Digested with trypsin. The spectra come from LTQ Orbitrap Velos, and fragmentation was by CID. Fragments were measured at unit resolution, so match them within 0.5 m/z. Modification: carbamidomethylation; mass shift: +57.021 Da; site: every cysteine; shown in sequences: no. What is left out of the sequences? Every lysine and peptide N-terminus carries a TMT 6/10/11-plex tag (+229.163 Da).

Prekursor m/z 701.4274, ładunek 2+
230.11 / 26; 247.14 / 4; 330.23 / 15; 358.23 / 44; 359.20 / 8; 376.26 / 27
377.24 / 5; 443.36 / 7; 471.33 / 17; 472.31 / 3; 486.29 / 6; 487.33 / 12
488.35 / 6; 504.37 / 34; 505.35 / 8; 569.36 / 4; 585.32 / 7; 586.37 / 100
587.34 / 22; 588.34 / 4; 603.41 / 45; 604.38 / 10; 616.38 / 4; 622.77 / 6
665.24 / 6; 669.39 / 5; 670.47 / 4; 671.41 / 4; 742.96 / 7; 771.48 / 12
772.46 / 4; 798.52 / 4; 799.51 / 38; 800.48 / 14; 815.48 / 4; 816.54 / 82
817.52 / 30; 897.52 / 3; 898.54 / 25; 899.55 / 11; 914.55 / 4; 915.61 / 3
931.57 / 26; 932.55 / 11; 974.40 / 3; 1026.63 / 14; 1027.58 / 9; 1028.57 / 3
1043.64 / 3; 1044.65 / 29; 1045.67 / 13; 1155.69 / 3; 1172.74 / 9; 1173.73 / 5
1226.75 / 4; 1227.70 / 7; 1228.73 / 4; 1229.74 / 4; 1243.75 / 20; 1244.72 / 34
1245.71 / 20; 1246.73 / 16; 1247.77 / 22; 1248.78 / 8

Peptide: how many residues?
Length: 8 residues.

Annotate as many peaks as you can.
y1 = 376.26 | y2 = 504.37 | y3 = 603.41 | y5 = 816.54 | y6 = 931.57 | y7 = 1044.65 | b1 = 358.23 | b2 = 471.33 | b3 = 586.37 | b5 = 799.51 | b6 = 898.54 | b7 = 1026.63 | y2-H2O = 486.29 | y2-NH3 = 487.33 | y3-H2O = 585.32 | y5-H2O = 798.52 | y6-NH3 = 914.55 | b3-NH3 = 569.36 | a1 = 330.23 | a2 = 443.36 | a5 = 771.48 | y1 iso1 = 377.24 | b2 iso1 = 472.31 | y2 iso1 = 505.35 | b3 iso1 = 587.34 | y3 iso1 = 604.38 | b5 iso1 = 800.48 | y5 iso1 = 817.52 | b6 iso1 = 899.55 | y6 iso1 = 932.55 | y7 iso1 = 1045.67

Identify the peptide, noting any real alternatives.
QIDNVVQK (99%)

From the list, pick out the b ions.
b1, b2, b3, b5, b6 and b7.